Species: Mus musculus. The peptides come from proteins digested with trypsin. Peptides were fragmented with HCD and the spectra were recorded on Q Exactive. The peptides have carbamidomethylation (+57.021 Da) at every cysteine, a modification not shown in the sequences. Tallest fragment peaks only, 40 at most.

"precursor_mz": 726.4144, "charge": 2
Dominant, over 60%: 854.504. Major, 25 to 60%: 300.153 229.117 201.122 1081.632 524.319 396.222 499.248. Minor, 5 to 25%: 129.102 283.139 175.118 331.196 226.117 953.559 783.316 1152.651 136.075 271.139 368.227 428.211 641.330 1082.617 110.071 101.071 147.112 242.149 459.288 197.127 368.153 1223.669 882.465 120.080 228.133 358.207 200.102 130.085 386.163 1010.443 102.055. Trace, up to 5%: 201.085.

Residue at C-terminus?
Lysine, symbol K.

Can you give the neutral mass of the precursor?
A neutral mass of 1450.814 Da follows from (m/z − 1.00728) × 2.

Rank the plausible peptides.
{"DLAAGAVPANLKPSK": 0.99}

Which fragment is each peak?
| m/z | ion |
|---|---|
| 129.10 | y1-H2O |
| 130.09 | y1-NH3 |
| 147.11 | y1 |
| 197.13 | VP internal |
| 200.10 | AAG internal |
| 201.12 | a2 |
| 228.13 | NL internal |
| 229.12 | b2 |
| 271.14 | AAGA internal |
| 283.14 | PAN internal |
| 300.15 | b3 |
| 331.20 | y3 |
| 396.22 | PANL internal |
| 428.21 | b5 |
| 459.29 | y4 |
| 499.25 | b6 |
| 524.32 | PANLK internal |
| 854.50 | y8 |
| 1081.63 | y11 |

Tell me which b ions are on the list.
b2, b3, b5 and b6.

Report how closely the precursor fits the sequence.
The error is -0.1 ppm, given a calculated m/z of 726.4145.